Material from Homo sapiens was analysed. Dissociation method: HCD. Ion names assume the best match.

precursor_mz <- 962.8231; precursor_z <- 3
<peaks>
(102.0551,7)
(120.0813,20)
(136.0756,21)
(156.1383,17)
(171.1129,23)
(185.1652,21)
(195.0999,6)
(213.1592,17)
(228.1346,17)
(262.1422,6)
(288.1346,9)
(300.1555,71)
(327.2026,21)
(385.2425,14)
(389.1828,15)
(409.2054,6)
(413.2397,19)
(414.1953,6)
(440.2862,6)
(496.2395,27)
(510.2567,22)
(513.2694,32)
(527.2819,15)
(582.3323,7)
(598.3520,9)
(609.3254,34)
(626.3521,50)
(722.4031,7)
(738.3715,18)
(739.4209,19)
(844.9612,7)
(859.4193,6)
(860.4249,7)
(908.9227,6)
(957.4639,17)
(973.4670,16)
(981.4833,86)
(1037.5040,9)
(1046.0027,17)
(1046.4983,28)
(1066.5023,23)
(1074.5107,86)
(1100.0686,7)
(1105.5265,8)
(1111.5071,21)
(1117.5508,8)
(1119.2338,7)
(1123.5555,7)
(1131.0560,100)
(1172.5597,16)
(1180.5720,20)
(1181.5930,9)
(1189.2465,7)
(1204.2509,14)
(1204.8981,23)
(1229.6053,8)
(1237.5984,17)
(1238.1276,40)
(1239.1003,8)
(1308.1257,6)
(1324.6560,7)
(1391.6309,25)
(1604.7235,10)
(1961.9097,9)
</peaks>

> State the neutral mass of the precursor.
2885.447 Da [(m/z − 1.00728) × 3].

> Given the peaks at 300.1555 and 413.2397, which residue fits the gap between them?
The gap comes to 113.0842. The residue that fits is leucine or isoleucine (L/I), residue mass 113.0841.

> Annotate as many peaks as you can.
738.3715: y6 | 1117.5508: y9 | 1391.6309: y11 | 1604.7235: y13 | 859.4193: y14 2+ | 981.4833: y16 2+ | 1046.0027: y17 2+ | 1074.5107: y18 2+ | 1131.0560: y19 2+ | 1180.5720: y20 2+ | 1237.5984: y21 2+ | 171.1129: b2 | 300.1555: b3 | 413.2397: b4 | 527.2819: b5 | 626.3521: b6 | 739.4209: b7 | 1037.5040: y17-NH3 2+ | 510.2567: b5-NH3 | 609.3254: b6-NH3 | 722.4031: b7-NH3 | 385.2425: a4 | 598.3520: a6 | 185.1652: internal-VI-CO | 213.1592: internal-VI | 228.1346: internal-IN | 327.2026: internal-INV | 414.1953: internal-GEIN | 440.2862: internal-INVI | 102.0551: immonium E | 120.0813: immonium F | 1046.4983: y17 2+ iso1

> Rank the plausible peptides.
{"LGEINVIGEPFLNVNC(+57.02)EHIKSFDKN": "99%"}